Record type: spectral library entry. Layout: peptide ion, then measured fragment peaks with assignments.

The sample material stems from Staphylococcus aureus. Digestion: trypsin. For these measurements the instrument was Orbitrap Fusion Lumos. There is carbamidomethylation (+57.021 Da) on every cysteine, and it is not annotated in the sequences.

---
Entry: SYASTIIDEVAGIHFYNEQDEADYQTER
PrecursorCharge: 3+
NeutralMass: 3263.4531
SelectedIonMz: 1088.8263
productMz: [110.071,136.075,175.119,223.107,229.119,245.077,251.102,285.133,302.098,304.129,313.187,322.140,355.197,358.156,405.210,474.199,492.212,505.296,587.280,627.290,696.331,811.360,848.454,882.395,943.506,966.440,982.489,1011.439,1057.552,1058.500,1058.946,1126.480,1127.676,1143.518,1207.573,1241.710,1254.542,1255.530,1266.033,1269.706,1271.552,1312.617,1365.556,1378.634,1383.565,1384.588,1429.660,1473.152,1480.626,1497.600,1499.654,1508.201,1572.616,1660.672,1800.781,1807.751,1809.715,1943.771,1944.799,1945.779,2185.950,2415.077,2529.072,2642.167]
height: [7,17,11,70,7,10,41,8,7,7,11,26,7,7,11,15,13,6,9,9,50,7,6,23,21,6,7,35,12,8,8,10,16,7,7,13,12,10,8,8,8,7,7,12,11,7,8,11,9,26,11,8,9,60,11,29,11,14,82,13,34,19,30,100]
assignment: ["immonium H","immonium Y","y1","a2","int ID","int DE","b2","int HF",null,"b3-H2O",null,"b3",null,null,"y3",null,"b5-H2O",null,null,null,"y5","y6",null,"y7",null,null,null,"y8",null,null,null,null,null,null,"b12",null,null,null,null,null,null,null,"y11-H2O",null,"y11",null,null,null,null,"y12",null,null,null,"y13",null,"y14",null,null,"y15",null,"y18",null,"y21","y22"]
P(correct): 99%

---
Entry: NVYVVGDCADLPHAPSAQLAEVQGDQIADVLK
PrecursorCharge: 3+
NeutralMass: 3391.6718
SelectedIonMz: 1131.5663
productMz: [136.075,159.090,159.112,186.123,214.118,233.128,235.118,235.144,261.123,263.138,359.267,362.205,377.181,389.182,474.293,476.249,488.250,545.328,689.331,699.334,769.443,786.469,841.396,866.345,880.356,901.488,937.384,958.519,1002.503,1036.456,1069.542,1086.579,1135.518,1151.088,1185.641,1253.545,1261.549,1298.104,1298.571,1314.696,1315.679,1318.097,1320.594,1361.609,1385.717,1402.155,1409.688,1410.171,1411.142,1434.638,1459.265,1466.664,1499.799,1509.243,1605.232,1633.773,1733.778,1881.980,1882.960,1891.829,1953.024,2186.134,2703.190,2917.433]
height: [30,10,16,46,54,26,11,12,15,16,9,7,100,32,13,39,11,14,7,7,8,11,9,7,7,8,22,40,9,13,10,17,7,9,21,7,8,7,8,9,10,13,8,26,32,8,25,19,18,9,8,13,7,10,13,9,10,72,10,10,21,50,17,39]
assignment: ["immonium Y",null,null,"a2","b2",null,"int PH","int VY-CO",null,"int VY","y3","int VYV","b3",null,"y4","b4",null,"y5",null,null,"y7-NH3","y7",null,null,null,"y8",null,"y9",null,null,"y10-NH3","y10",null,null,"y11",null,null,null,null,"y12",null,null,null,null,"y13",null,"y27 2+",null,null,null,null,null,null,null,null,null,null,"y18",null,null,"y19",null,null,"y28"]
P(correct): 99%